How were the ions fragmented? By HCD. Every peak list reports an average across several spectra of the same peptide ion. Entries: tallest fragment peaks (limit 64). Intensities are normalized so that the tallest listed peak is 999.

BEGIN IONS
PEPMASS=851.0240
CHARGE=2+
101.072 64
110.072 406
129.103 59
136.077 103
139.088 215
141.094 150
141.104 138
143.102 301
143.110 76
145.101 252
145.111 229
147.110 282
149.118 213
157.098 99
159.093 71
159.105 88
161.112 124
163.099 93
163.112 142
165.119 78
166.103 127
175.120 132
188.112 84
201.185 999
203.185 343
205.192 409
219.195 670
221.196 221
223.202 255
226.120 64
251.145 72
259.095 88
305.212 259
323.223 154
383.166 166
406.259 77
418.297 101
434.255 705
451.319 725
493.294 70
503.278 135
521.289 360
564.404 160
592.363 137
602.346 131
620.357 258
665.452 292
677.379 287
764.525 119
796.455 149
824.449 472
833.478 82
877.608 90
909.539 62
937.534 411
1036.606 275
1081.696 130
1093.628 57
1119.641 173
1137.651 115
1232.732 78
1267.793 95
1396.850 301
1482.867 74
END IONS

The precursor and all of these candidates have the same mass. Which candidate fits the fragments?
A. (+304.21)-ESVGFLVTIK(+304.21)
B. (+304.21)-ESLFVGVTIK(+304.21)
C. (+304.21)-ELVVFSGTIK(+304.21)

Answer: A

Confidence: very strong, 99%
Interpreted peaks: 305.212 (intact tag), 406.259 (a1+), 434.255 (b1+), 451.319 (y1+), 493.294 (a2+), 503.278 (b2-H2O+), 521.289 (b2+), 564.404 (y2+), 592.363 (a3+), 602.346 (b3-H2O+), 620.357 (b3+), 665.452 (y3+), 677.379 (b4+), 764.525 (y4+), 796.455 (a5+), 824.449 (b5+), 877.608 (y5+), 909.539 (a6+), 937.534 (b6+), 1036.606 (b7+), 1081.696 (y7+), 1119.641 (b8-H2O+), 1137.651 (b8+), 1232.732 (b9-H2O+), 1267.793 (y9+)